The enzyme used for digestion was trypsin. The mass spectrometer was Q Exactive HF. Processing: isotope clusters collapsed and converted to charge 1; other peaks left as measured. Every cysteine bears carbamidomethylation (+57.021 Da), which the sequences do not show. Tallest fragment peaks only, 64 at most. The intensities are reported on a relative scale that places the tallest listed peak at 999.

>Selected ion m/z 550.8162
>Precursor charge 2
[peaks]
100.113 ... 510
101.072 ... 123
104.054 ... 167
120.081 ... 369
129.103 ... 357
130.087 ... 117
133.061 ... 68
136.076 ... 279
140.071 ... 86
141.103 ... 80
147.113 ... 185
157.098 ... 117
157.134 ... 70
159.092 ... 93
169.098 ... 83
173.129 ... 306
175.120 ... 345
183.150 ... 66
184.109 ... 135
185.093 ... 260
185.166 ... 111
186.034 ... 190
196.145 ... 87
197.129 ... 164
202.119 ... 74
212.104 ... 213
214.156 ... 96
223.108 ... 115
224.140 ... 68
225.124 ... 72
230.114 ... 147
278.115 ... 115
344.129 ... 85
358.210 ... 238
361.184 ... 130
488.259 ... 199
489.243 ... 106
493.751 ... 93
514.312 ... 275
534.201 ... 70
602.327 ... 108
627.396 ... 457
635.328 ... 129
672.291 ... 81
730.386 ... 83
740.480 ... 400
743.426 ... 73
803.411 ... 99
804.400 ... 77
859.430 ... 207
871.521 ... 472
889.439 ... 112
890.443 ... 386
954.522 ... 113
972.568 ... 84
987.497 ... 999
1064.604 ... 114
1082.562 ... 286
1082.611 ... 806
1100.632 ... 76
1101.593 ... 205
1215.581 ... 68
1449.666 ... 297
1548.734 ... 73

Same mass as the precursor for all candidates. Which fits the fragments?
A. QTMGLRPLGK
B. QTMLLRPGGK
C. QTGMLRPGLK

Result: B, QTMLLRPGGK. Totals of matched b and y ions: 6 for A, 10 for B and 5 for C.

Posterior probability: 99%
Assignments: a1 at 101.072; Imm-M at 104.054; y1-H2O at 129.103; y1-NH3 at 130.087; y1 at 147.113; a2 at 202.119; b2-H2O at 212.104; b2 at 230.114; b3-NH3 at 344.129; y4 at 358.210; y5 at 514.312; y6 at 627.396; y7 at 740.480; b6 at 743.426; y8 at 871.521; b9 at 954.522; y9 at 972.568; parent at 1100.632